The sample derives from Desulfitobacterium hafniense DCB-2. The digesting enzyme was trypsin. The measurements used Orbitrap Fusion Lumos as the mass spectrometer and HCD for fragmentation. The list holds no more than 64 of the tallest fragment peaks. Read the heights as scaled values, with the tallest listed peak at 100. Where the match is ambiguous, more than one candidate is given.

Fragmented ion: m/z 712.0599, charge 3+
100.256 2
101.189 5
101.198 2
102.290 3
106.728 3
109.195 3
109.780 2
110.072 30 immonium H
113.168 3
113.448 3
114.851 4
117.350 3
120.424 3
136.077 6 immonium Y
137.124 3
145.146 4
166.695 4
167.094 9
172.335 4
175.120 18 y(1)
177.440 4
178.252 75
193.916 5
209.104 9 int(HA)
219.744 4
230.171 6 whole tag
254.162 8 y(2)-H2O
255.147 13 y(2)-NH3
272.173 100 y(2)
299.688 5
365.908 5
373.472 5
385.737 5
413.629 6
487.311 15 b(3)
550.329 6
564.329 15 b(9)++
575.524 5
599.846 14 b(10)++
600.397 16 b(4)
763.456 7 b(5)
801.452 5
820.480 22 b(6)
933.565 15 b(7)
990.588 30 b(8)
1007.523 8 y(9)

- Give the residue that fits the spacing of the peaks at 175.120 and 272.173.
  Peak-to-peak difference 97.053; matches proline (P), residue mass 97.053.

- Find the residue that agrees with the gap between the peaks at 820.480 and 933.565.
  That is a gap of 113.085, so it matches leucine or isoleucine (L/I) (residue mass 113.084).

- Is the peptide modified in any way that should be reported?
  Affirmative: a TMT 6/10/11-plex tag on the N-terminus.

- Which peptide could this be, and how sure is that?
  {"[+229.1629]-SGLIYGIGHAVYSISDPR": "99%"}